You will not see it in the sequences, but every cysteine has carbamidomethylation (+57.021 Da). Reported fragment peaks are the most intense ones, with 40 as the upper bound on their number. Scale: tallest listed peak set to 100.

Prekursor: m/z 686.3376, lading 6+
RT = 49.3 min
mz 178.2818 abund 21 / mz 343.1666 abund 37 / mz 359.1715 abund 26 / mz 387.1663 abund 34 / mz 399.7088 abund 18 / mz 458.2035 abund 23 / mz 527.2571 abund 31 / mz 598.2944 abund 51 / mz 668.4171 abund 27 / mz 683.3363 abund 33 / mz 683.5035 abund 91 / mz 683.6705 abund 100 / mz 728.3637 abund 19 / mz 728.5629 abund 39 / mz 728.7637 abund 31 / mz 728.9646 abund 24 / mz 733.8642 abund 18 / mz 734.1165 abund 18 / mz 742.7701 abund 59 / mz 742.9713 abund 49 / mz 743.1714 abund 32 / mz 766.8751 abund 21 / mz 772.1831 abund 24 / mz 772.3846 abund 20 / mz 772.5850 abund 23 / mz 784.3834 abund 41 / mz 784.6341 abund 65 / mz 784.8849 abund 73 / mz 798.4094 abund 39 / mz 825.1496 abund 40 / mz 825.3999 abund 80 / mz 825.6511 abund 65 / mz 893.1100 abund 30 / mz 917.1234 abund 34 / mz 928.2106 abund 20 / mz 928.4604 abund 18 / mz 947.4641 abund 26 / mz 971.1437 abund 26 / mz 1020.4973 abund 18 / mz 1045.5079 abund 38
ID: EGAFAYVHHLTLYDLEARGFVRPFCMAYISADQHK
Confidence in the match: low, 60%
Ion assignments:
y4 527.26
y5 598.29
y6++ 343.17
y7 798.41
y7++ 399.71
y18+++ 728.36
b4-H2O 387.17
b5-H2O 458.20
precursor-H2O^6 683.34
precursor-NH3^6 683.50
precursor-NH3^6 M+1 683.67

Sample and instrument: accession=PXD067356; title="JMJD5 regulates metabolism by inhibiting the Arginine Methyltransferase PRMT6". Species listed for the study: Homo sapiens and Mus musculus. Sample details: genotype: JMJD5 catalytically dead mutant. The proteins had been digested by trypsin. MS/MS on Orbitrap Fusion Lumos, fragmentation by HCD.